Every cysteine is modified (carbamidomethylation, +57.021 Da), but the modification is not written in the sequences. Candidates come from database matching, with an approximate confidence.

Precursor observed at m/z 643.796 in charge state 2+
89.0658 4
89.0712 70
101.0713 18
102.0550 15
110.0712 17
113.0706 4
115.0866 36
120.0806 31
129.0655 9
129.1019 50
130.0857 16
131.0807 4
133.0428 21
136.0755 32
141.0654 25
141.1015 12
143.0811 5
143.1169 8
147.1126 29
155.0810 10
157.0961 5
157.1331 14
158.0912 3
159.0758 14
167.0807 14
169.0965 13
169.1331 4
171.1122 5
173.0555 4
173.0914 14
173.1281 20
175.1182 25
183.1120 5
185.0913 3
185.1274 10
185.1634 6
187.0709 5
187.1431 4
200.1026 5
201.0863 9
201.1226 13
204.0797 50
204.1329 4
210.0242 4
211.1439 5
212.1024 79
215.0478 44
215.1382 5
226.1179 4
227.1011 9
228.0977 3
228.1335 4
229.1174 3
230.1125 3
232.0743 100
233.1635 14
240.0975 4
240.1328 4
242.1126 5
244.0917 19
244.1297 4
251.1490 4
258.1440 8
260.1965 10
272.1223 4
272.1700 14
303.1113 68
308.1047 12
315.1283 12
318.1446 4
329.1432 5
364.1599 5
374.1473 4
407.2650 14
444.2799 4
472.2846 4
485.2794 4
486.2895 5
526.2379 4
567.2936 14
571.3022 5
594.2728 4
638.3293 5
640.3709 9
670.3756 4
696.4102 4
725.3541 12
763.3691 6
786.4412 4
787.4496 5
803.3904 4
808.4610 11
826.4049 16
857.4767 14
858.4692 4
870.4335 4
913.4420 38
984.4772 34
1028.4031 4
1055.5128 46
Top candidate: ACAASTSACFLK, very strong
Intensity explained: 45%
Bond coverage: 10 of 11
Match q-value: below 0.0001
Protein match: AAA+ ATPase domain-containing protein (PANT1444_LOCUS8050, A0A7S0HI73)
Position in protein: 25-36
Measured neutral mass: 1285.577 Da
Residues the ladder does not order: A1-C2
Labelled peaks: y1 147.1126, y2 260.1965, y3 407.2650, y4 567.2936, y5 638.3293, y6 725.3541, y7 826.4049, y8 913.4420, y9 984.4772, y10 1055.5128, b2 232.0743, b3 303.1113, b4 374.1473, y1-H2O 129.1019, y1-NH3 130.0857, a2 204.0797, AAS-H2O internal 212.1024, AAS internal 230.1125, imm(F) 120.0806, imm(C(cam)) 133.0428

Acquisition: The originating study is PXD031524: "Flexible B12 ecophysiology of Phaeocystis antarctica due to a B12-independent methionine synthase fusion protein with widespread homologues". Taxon: Phaeocystis antarctica. The sample was digested using trypsin. The mass spectrometer was Q Exactive.